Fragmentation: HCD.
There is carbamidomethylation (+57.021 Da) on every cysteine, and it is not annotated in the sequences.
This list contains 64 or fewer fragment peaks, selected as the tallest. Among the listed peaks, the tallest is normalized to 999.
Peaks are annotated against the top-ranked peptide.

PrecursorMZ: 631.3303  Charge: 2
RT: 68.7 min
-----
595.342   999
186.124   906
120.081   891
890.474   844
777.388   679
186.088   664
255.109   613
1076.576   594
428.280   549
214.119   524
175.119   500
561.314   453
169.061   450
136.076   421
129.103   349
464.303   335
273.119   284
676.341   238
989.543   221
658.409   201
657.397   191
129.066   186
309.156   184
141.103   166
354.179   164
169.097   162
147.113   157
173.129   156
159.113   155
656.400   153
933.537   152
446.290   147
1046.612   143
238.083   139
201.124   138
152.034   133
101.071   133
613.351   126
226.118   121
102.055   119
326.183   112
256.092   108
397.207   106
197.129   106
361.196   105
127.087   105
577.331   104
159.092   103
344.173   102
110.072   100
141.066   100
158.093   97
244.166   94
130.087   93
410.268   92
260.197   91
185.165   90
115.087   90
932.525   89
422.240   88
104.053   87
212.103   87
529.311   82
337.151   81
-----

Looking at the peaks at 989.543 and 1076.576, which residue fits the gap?
The spacing comes out at 87.033. That corresponds to serine (S), residue mass 87.032.

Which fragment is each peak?
mz,ion
175.119,y1 +R
361.196,y2 +W
561.314,y4 +SL
676.341,y5 +D
777.388,y6 +T
890.474,y7 +L
989.543,y8 +V
1076.576,y9 +S
186.088,b2 +GQ
273.119,b3 +S
344.173,y2-NH3
169.061,b2-NH3
255.109,b3-H2O
256.092,b3-NH3
354.179,b4-H2O
158.093,a2
101.071,imm(Q)
159.092,imm(W)

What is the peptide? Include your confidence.
GQSVLTDSLWR
Probability: 99%

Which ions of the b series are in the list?
b2 and b3.

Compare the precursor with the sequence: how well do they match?
The computed m/z is 631.3304; the error is therefore -0.2 ppm.

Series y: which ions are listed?
y1, y2, y4, y5, y6, y7, y8 and y9.